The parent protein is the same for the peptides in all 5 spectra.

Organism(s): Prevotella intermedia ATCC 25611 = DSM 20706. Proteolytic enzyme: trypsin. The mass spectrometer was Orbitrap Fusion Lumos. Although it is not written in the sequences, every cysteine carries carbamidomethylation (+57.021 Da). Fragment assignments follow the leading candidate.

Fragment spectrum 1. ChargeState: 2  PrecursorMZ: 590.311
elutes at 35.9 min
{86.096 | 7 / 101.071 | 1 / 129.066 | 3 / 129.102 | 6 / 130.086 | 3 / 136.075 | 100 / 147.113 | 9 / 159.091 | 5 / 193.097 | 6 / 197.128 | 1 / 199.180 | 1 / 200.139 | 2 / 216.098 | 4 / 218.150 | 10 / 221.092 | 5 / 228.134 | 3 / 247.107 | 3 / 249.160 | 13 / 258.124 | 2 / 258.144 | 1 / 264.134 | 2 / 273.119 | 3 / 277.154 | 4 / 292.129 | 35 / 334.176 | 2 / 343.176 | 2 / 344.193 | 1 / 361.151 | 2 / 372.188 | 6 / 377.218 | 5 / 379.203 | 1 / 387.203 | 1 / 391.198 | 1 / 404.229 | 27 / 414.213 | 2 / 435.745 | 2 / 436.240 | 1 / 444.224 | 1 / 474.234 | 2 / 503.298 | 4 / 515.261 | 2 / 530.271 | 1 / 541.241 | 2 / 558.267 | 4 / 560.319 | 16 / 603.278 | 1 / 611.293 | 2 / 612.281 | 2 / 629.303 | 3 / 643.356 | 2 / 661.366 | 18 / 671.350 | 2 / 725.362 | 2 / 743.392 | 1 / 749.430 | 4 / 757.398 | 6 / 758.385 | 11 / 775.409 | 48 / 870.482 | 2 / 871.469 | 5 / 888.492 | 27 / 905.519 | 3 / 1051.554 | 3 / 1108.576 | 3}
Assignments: imm(L/I) 86.096; a2 101.071; b2 129.066; y1-H2O 129.102; y1-NH3 130.086; imm(Y) 136.075; y1 147.113; imm(W) 159.091; int GY-CO 193.097; y2-H2O 200.139; int NT 216.098; y2 218.150; int GY 221.092; int LN 228.134; int YL-CO 249.160; int WA 258.124; int TGV 258.144; a3 264.134; int NTG 273.119; int YL 277.154; b3 292.129; int GYL 334.176; int GVW 343.176; int NTGV 372.188; y7-H2O 2+ 379.203; b4-H2O 387.203; int YLN 391.198; y3 404.229; int GVWA 414.213; y8-H2O 2+ 435.745; y8-NH3 2+ 436.240; int TGVW 444.224; y4 503.298; y5 560.319; b6-NH3 603.278; y6-H2O 643.356; y6 661.366; y7-H2O 757.398; b8-H2O 758.385; y7 775.409; y8-H2O 870.482; y8-NH3 871.469; y8 888.492; y9 1051.554; y10 1108.576
Ranked matches:
* AGYLNTGVWAK (confidence 0.99)

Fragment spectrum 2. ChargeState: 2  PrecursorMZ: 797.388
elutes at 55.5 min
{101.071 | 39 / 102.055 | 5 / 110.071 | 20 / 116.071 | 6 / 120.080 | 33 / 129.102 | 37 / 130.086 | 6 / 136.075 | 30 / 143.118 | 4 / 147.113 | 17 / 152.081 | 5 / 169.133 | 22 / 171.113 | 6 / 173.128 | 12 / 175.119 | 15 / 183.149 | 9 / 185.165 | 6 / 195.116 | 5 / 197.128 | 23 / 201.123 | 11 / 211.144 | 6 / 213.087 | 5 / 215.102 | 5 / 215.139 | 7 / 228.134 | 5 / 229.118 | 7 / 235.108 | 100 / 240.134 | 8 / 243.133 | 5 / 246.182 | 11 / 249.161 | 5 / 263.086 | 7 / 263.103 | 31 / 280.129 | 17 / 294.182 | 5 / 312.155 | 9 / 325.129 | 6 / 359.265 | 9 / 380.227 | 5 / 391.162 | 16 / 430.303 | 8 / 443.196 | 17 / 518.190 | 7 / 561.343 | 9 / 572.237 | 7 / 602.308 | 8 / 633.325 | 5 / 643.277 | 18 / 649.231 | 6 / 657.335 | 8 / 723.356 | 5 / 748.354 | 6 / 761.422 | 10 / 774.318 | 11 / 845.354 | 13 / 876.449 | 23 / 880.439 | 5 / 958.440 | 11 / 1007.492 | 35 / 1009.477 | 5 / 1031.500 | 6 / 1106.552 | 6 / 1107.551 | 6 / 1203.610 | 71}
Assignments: imm(Q) 101.071; imm(E) 102.055; imm(F) 120.080; y1-H2O 129.102; y1-NH3 130.086; y1 147.113; int PV-CO 169.133; int PV 197.128; a2 235.108; y2 246.182; b2 263.103; y3 359.265; b3 391.162; y4 430.303; int PVMD 443.196; y5 561.343; int PVMDE 572.237; y11 2+ 602.308; int PVMDEA 643.277; y12-H2O 2+ 657.335; y7 761.422; y8 876.449; y9 1007.492; y10 1106.552; y10 isotope 1107.551; y11 1203.610
Ranked matches:
* DFQPVMDEAMALVK (confidence 0.99)

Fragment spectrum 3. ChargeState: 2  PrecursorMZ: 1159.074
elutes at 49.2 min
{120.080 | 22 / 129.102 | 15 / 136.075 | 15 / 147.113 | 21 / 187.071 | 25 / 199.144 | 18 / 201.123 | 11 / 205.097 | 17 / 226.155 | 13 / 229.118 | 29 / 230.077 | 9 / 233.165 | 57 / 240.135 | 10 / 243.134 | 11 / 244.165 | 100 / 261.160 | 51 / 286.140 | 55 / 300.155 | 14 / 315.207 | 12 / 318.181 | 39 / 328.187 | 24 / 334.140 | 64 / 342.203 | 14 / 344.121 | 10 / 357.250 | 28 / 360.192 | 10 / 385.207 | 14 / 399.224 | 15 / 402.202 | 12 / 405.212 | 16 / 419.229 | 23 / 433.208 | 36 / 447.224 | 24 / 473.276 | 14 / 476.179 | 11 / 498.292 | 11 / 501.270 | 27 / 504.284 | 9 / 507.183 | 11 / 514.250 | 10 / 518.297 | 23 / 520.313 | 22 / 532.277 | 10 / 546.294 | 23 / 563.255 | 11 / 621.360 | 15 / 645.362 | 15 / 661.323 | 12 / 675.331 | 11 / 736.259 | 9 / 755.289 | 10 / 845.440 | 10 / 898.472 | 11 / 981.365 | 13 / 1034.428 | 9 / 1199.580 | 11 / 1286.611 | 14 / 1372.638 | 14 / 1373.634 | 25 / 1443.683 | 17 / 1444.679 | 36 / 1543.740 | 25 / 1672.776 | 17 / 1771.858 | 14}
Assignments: imm(F) 120.080; y1-H2O 129.102; imm(Y) 136.075; y1 147.113; int GE 187.071; int VV 199.144; int EV-CO 201.123; int FG 205.097; y2-H2O 226.155; int EV 229.118; int DN 230.077; a2 233.165; y2 244.165; b2 261.160; int GEV 286.140; int EVA 300.155; b3 318.181; int EVV 328.187; int FGE 334.140; y3 357.250; int GEVV 385.207; int VEVA 399.224; a4 419.229; int FGEV 433.208; b4 447.224; a5 518.297; y4 520.313; b5 546.294; y5 621.360; b6 645.362; y7 898.472; y10 1199.580; y11 1286.611; y12 1373.634; y13 1444.679; y14 1543.740; y15 1672.776; y16 1771.858
Ranked matches:
* LFGEVVEVASSADDNYTYLPK (confidence 0.90)

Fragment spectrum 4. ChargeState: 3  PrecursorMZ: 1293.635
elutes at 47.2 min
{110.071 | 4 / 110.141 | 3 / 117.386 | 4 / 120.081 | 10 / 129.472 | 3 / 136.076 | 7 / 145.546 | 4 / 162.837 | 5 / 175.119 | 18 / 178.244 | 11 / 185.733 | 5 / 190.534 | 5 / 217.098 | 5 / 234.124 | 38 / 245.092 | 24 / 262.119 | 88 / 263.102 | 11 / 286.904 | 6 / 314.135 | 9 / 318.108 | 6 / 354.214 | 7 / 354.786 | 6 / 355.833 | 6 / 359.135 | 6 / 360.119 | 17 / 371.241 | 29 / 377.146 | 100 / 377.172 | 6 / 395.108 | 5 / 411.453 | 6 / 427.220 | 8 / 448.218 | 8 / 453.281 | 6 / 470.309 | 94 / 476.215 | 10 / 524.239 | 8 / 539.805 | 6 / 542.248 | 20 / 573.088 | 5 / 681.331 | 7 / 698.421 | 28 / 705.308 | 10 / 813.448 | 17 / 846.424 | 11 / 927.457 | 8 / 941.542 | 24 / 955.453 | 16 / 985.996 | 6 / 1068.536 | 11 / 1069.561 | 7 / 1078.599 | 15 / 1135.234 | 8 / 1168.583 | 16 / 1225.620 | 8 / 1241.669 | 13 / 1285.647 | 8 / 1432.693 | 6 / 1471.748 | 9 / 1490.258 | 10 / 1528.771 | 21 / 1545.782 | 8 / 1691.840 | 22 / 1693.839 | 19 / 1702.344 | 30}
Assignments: imm(H) 110.071; imm(F) 120.081; imm(Y) 136.076; y1 175.119; a2 234.124; b2-NH3 245.092; b2 262.119; int FD 263.102; int PTD 314.135; y3-NH3 354.214; b3-H2O 359.135; b3-NH3 360.119; y3 371.241; b3 377.146; int PTDL 427.220; a4 448.218; y4-NH3 453.281; y4 470.309; b4 476.215; y9 2+ 539.805; int PTDLD 542.248; y6 698.421; int PTDLDY 705.308; y7 813.448; y14 2+ 846.424; y8 941.542; y9 1078.599; y20 2+ 1168.583; y10 1241.669; y12 1471.748; y13 1528.771; y26 2+ 1545.782; y14 1691.840; y29-NH3 2+ 1693.839; y29 2+ 1702.344
Ranked matches:
* NFDVPTDLDYLHITTNNTIYGTEYHKDLDVPVR (confidence 0.99)

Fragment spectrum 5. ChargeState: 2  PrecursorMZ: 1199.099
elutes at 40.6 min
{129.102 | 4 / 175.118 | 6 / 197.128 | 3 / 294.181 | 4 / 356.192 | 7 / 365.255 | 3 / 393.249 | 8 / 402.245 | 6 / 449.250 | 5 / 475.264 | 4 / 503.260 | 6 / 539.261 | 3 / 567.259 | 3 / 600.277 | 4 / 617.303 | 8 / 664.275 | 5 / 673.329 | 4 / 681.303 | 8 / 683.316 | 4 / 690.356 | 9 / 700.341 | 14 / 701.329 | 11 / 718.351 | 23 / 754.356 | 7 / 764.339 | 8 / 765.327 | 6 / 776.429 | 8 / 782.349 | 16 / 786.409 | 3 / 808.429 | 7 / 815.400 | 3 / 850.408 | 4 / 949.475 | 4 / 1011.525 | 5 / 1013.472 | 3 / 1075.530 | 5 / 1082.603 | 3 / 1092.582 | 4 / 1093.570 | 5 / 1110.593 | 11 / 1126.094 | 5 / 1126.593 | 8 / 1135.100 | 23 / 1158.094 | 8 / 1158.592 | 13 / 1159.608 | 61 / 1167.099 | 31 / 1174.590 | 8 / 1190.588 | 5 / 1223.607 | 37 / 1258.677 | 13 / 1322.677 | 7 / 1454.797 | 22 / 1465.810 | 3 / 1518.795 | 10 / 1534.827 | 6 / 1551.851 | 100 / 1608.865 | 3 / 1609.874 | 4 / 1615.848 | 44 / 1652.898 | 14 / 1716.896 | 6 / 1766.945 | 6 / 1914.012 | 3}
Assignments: y1 175.118; int PPV 294.181; b4-CH4SO 356.192; int PPVV 393.249; y3 402.245; b5-CH4SO 503.260; a5 539.261; b5 567.259; b6-CH4SO 617.303; b6-NH3 664.275; b6 681.303; b7-CH4SO 718.351; a7 754.356; b7-H2O 764.339; b7-NH3 765.327; y14-CH4SO 2+ 776.429; b7 782.349; y7-CH4SO 786.409; y14 2+ 808.429; b8-CH4SO 815.400; y7 850.408; y8-CH4SO 949.475; b10-CH4SO 1011.525; y8 1013.472; b10 1075.530; b11-CH4SO 1110.593; y10-CH4SO 1159.608; precursor-CH4SO 2+ 1167.099; b11 1174.590; precursor-NH3 2+ 1190.588; y10 1223.607; y11-CH4SO 1258.677; y11 1322.677; y13-CH4SO 1454.797; y13 1518.795; y14-CH4SO 1551.851; y14 1615.848; y15-CH4SO 1652.898; y15 1716.896; y16-CH4SO 1766.945; y17-CH4SO 1914.012
Ranked matches:
* KGSM(ox)FNTPPVVPIYTAM(ox)ENLR (confidence 0.99)

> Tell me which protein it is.
Phosphoserine aminotransferase (serC, A0A2D3L5L3).

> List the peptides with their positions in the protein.
DFQPVMDEAMALVK (44-57), AGYLNTGVWAK (91-101), LFGEVVEVASSADDNYTYLPK (109-129), NFDVPTDLDYLHITTNNTIYGTEYHKDLDVPVR (130-162), KGSMFNTPPVVPIYTAMENLR (226-246).

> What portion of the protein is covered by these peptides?
The peptides include 100 of the 356 residues of the protein (28%).